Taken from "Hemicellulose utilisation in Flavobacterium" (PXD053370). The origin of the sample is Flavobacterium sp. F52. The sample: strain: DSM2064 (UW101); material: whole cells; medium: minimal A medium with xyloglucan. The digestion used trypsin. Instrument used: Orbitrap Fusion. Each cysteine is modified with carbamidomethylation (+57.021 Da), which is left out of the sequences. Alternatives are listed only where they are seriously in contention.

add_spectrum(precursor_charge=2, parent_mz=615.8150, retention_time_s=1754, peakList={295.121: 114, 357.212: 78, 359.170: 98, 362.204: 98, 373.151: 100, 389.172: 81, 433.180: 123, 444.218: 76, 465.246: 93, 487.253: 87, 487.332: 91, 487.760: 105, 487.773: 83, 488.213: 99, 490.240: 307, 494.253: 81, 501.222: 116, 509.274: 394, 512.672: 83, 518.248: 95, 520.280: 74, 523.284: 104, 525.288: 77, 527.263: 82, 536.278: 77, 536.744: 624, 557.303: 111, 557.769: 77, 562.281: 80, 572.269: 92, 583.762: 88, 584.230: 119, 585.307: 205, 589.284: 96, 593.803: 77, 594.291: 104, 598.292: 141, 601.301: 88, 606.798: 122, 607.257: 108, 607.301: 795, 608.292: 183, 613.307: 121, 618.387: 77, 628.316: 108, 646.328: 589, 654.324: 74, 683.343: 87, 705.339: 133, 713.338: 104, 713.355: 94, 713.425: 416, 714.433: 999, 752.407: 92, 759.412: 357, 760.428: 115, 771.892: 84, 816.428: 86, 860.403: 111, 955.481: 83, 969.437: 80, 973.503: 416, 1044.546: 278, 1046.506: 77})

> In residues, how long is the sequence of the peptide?
Length: 10 residues.

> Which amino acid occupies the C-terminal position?
Lysine (K)

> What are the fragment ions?
| m/z | ion |
|---|---|
| 362.204 | y3 |
| 509.274 | y4 |
| 646.328 | y5 |
| 759.412 | y6 |
| 973.503 | y8 |
| 487.253 | y8^2 |
| 1044.546 | y9 |
| 373.151 | b3 |
| 585.307 | b5 |
| 628.316 | y5-H2O |
| 955.481 | y8-H2O |
| 607.301 | prec-NH3^2 |
| 465.246 | int. DVIH |

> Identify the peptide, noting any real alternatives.
WADVIHFTNK
Assignment confidence: secure

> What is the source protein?
peptide-methionine (R)-S-oxide reductase (msrB_1, A0AAC9CYC5, Flavobacterium anhuiense), residues 4 to 13; it is shared, with other genes numbering 2.

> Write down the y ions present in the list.
y3, y4, y5, y6, y8 and y9.

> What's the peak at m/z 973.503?
m/z 973.503 is identified as y8, representing the last 8 residues (DVIHFTNK), charge 1+.